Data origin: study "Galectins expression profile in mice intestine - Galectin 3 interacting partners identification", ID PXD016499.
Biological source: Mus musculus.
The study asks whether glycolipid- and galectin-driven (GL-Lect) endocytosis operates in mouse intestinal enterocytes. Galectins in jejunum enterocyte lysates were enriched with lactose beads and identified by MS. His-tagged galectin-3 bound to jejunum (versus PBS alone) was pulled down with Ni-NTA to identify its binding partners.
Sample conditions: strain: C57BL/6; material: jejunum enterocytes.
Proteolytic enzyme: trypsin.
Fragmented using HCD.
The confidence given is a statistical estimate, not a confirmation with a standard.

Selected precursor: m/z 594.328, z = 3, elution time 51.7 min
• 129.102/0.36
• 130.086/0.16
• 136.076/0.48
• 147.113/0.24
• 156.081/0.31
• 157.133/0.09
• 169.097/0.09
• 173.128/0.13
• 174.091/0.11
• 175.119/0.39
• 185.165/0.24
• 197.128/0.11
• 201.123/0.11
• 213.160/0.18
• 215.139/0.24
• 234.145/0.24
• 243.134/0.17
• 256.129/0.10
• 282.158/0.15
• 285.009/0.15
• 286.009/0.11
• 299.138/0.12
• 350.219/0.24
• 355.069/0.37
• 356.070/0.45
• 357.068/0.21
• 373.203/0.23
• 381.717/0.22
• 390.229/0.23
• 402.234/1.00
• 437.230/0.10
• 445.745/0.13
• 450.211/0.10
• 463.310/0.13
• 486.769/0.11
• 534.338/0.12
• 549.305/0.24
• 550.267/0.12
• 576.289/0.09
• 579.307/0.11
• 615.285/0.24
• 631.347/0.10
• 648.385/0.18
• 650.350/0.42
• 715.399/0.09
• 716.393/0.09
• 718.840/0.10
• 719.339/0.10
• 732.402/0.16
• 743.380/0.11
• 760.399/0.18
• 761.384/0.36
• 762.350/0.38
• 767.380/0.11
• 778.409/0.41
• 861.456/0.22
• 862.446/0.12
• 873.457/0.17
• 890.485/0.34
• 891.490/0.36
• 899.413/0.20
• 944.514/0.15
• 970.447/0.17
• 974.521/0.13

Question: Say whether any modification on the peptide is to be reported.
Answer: No modification to report.

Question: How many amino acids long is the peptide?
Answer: 16 residues long.

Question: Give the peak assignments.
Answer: 129.102 y1-H2O, 130.086 y1-NH3, 147.113 y1, 169.097 int PA, 185.165 a2, 213.160 b2, 234.145 y2, 256.129 int PAS, 350.219 b3, 373.203 b7-NH3²⁺, 381.717 b7²⁺, 402.234 y4, 437.230 b8-NH3²⁺, 445.745 b8²⁺, 534.338 b5, 549.305 y5, 648.385 b6, 650.350 y6, 760.399 y7-H2O, 761.384 y7-NH3, 778.409 y7, 873.457 b8-NH3, 890.485 b8, 891.490 y8

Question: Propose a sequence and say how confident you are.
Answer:
1) VLHLANNQLQTFPASK (0.99)

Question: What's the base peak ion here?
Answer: Peak at m/z 402.234, assigned y4: the last 4 residues (PASK), charge 1+.